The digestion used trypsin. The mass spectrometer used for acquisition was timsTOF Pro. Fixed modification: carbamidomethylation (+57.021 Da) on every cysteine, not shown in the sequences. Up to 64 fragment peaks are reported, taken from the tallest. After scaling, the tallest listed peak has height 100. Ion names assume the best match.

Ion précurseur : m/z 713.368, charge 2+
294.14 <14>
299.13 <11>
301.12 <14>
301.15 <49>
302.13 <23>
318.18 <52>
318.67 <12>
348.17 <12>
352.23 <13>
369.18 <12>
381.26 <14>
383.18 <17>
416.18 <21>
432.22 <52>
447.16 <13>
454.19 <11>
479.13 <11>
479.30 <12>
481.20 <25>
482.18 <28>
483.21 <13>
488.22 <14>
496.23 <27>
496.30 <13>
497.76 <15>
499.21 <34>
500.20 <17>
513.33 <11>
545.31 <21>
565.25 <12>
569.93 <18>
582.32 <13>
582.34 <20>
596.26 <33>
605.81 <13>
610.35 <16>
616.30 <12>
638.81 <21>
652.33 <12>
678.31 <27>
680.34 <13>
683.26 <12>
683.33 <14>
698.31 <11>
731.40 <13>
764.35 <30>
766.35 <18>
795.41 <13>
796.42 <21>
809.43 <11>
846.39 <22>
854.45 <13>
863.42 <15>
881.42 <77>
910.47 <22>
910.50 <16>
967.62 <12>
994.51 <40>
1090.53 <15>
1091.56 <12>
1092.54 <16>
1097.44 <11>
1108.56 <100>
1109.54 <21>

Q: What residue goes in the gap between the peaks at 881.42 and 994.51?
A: The match is leucine or isoleucine (L/I): gap 113.09, residue mass 113.08.

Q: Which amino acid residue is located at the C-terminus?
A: L/I (leucine or isoleucine).

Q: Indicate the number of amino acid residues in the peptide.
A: Length: 13 residues.

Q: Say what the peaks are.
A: 318.18 = y2 +WL, 432.22 = y3 +N, 545.31 = y4 +L, 731.40 = y6 +SV, 499.21 = b5, 596.26 = b6 +P, 881.42 = b9 +VSV, 994.51 = b10 +L, 1108.56 = b11 +N, 910.50 = y8-NH3, 481.20 = b5-H2O, 482.18 = b5-NH3, 678.31 = b7-NH3, 764.35 = b8-H2O, 863.42 = b9-H2O, 1090.53 = b11-H2O, 610.35 = internal-PVSVLN

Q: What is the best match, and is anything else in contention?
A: QAPSDPVSVLNWL (high, 99%)